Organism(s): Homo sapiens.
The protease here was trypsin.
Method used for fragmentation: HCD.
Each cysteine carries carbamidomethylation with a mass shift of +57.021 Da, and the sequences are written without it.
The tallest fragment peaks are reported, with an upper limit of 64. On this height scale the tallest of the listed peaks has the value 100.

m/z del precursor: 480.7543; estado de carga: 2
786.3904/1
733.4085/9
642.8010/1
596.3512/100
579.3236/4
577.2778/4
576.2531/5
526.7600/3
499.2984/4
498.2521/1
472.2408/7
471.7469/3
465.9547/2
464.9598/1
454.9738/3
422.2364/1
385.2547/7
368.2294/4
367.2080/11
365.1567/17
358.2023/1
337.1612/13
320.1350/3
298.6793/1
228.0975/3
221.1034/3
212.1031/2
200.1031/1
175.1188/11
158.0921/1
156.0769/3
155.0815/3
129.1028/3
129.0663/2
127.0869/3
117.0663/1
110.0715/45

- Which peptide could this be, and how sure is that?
  (+42.01)-GQHPNPLR
Certainty: 0.99

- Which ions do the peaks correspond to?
  y1: 175.1188
y3: 385.2547
y4: 499.2984
y5: 596.3512
y5^2: 298.6793
y6: 733.4085
y6^2: 367.2080
b2: 228.0975
b3: 365.1567
b5: 576.2531
b7: 786.3904
y1-NH3: 158.0921
y3-NH3: 368.2294
y5-NH3: 579.3236
a2: 200.1031
precursor-H2O^2: 471.7469
precursor-NH3^2: 472.2408
int(PN): 212.1031
int(PNPL): 422.2364
imm(H): 110.0715

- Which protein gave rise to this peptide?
  Platelet-activating factor acetylhydrolase IB subunit alpha1 (PAFAH1B3, Q15102), residues 142 to 149.

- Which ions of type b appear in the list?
  b2, b3, b5 and b7.